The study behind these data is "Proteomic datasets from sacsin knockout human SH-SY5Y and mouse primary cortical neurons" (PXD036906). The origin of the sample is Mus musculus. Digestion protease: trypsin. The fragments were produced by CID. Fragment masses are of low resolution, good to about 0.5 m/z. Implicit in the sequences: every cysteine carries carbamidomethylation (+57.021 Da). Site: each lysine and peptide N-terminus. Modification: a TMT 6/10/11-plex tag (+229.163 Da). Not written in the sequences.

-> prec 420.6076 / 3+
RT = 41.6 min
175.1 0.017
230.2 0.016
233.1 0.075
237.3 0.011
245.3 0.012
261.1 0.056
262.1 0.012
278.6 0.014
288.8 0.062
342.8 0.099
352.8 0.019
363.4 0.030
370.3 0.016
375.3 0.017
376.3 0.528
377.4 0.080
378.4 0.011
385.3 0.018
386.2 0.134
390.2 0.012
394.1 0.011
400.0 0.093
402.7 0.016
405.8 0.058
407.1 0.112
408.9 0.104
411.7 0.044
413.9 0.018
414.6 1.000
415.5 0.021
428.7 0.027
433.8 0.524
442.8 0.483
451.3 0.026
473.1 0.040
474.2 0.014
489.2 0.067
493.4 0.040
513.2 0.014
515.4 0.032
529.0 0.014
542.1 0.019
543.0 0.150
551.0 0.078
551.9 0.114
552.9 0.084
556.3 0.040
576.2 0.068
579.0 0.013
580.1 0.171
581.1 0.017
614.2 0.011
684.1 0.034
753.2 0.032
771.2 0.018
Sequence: VVGAQSLK
Probability correct: 50%
Lower-ranked matches: VNLQSLK (prob. 20%)
More than one sequence is compatible with the scan.
Marked peaks for the first candidate:
ion	m/z
y1	376.3
y2	489.2
y3	576.2
y3++	288.8
b4	556.3
b5++	342.8
b6++	386.2
b7++	442.8
b7-H2O++	433.8
a2	400.0
parent-H2O+++	414.6
y1 isotope	377.4